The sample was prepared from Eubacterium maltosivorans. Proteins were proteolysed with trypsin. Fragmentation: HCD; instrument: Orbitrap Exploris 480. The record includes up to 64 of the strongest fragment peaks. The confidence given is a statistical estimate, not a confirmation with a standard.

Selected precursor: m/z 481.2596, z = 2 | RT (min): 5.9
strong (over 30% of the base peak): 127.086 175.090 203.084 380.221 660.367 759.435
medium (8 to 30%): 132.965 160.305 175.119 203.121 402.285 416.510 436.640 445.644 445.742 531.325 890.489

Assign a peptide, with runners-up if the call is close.
AMVEEVKR
Confidence in the match: confident

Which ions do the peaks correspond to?
a2 (175.090); y1 (175.119); b2 (203.084); y6(2+) (380.221); y3 (402.285); y7(2+) (445.742); y4 (531.325); y5 (660.367); y6 (759.435)